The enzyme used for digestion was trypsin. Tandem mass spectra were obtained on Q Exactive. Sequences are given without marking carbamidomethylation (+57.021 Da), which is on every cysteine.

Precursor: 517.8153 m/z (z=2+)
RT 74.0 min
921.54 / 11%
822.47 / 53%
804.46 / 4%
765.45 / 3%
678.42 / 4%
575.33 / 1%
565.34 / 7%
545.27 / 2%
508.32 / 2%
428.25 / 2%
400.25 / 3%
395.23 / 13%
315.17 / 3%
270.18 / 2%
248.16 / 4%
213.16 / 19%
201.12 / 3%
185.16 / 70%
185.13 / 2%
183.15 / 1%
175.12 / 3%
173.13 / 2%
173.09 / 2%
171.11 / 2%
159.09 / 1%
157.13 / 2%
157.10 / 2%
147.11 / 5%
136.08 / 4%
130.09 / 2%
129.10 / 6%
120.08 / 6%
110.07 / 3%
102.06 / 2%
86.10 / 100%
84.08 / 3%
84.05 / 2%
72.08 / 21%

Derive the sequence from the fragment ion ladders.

The precursor ion (m/z 517.8153, charge 2+) has a neutral mass of 1033.616 Da.

y-ion series, C-terminus onward, starting at 19.018 (water plus a proton):
y1 147.11: +128.09 = K
y2 248.16: +101.05 = T
y3 395.23: +147.07 = F
y4 508.32: +113.09 = L/I
y5 565.34: +57.02 = G
y6 678.42: +113.08 = L/I
y7 765.45: +87.03 = S
y8 822.47: +57.02 = G
y9 921.54: +99.07 = V
End of the y ladder to MH+: 113.08 = L/I

Reading from the N-terminal end, the b series starts at a proton (1.007):
b2 213.16: +212.15 = possibly L/I + V
b3 270.18: +57.02 = G

Matched peptide: IVGSLGIFTK. Calculated mass: 1033.617 Da. The mass differences alone cannot distinguish L from I.

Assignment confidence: high, 99%
Peak annotations: Imm-L/I = 86.10 | a2 = 185.16 | y8 = 822.47 | Imm-V = 72.08 | b2 = 213.16 | y3 = 395.23 | y9 = 921.54 | y5 = 565.34 | Imm-F = 120.08 | y1-18 = 129.10 | y1 = 147.11 | y2 = 248.16 | y8-18 = 804.46 | y6 = 678.42 | y7 = 765.45 | int GSLG = 315.17 | Imm-K-17 = 84.08 | int SL = 201.12 | int SL-28 = 173.13 | y1-17 = 130.09 | b3 = 270.18 | int LG = 171.11 | y4 = 508.32 | int VG = 157.10